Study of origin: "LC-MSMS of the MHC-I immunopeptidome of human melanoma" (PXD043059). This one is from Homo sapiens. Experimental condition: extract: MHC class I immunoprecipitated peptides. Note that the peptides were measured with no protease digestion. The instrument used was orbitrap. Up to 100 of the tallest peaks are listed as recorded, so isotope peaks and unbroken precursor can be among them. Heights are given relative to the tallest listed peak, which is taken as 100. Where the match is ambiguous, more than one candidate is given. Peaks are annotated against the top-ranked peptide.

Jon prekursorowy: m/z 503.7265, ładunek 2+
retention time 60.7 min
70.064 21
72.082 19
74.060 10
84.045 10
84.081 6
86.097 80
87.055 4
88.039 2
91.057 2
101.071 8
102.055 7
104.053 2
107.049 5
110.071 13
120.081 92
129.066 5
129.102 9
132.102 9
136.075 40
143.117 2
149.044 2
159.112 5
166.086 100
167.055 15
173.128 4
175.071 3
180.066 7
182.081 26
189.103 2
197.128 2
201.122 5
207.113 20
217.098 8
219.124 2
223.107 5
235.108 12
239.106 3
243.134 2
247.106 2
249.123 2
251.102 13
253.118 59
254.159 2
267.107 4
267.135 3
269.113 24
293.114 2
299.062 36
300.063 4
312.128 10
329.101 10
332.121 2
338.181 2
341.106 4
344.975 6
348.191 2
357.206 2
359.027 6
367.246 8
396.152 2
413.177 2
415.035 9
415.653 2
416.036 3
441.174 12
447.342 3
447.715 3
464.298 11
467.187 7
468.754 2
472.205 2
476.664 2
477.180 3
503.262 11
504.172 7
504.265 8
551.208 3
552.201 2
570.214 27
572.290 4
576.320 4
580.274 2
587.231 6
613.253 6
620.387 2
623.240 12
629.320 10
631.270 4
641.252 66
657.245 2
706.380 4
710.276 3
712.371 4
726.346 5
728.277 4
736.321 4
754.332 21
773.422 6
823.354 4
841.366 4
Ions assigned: 166.086 y(1) +F, 253.118 y(2) +S, 175.071 b(2) +SS, 312.128 b(3) +H, 441.174 b(4) +E, 570.214 b(5) +E, 641.252 b(6) +A, 754.332 b(7) +L, 841.366 b(8) +S, 235.108 y(2)-H2O, 348.191 y(3)-H2O, 552.201 b(5)-H2O, 623.240 b(6)-H2O, 736.321 b(7)-H2O, 823.354 b(8)-H2O, 413.177 a(4), 613.253 a(6), 726.346 a(7), 173.128 internal-LS-CO, 201.122 internal-LS, 267.107 internal-HE, 396.152 internal-HEE, 467.187 internal-HEEA, 84.045 immonium E-H2O, 86.097 immonium L/I, 102.055 immonium E, 110.071 immonium H, 120.081 immonium F
Shortlist:
* SSHEEALSF [0.99]
Intensity explained: 54%; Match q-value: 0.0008; Species: Homo sapiens; Order not shown by the fragments: none